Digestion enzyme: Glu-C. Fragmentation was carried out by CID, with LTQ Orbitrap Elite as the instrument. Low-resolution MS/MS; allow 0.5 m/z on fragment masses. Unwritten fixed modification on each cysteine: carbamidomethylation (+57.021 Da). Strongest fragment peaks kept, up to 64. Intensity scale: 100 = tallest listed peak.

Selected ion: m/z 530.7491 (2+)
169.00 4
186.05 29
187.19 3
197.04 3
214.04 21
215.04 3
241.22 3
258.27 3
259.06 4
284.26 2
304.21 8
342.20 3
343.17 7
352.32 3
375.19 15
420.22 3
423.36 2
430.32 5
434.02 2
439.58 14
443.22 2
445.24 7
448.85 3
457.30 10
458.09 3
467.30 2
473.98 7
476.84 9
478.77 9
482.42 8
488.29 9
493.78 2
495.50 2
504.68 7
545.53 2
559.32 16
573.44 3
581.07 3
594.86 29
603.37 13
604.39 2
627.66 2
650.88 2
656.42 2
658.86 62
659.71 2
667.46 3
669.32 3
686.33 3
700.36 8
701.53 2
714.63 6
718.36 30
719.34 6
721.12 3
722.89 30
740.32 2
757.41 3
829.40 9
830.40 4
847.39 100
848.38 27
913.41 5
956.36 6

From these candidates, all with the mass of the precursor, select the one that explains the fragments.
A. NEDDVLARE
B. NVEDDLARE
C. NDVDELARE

B
Matched ions (b and y): 9 for A, 15 for B and 9 for C.

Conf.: secure, 99%
Explained peaks: 304.21 = y2+ | 375.19 = y3+ | 488.29 = y4+ | 603.37 = y5+ | 718.36 = y6+ | 847.39 = y7+ | 214.04 = b2+ | 343.17 = b3+ | 686.33 = b6+ | 757.41 = b7+ | 913.41 = b8+ | 457.30 = b8++ | 700.36 = y6-H2O+ | 829.40 = y7-H2O+ | 197.04 = b2-NH3+ | 669.32 = b6-NH3+ | 740.32 = b7-NH3+ | 186.05 = a2+ | 604.39 = y5+ iso1 | 701.53 = y6-H2O+ iso1 | 719.34 = y6+ iso1 | 848.38 = y7+ iso1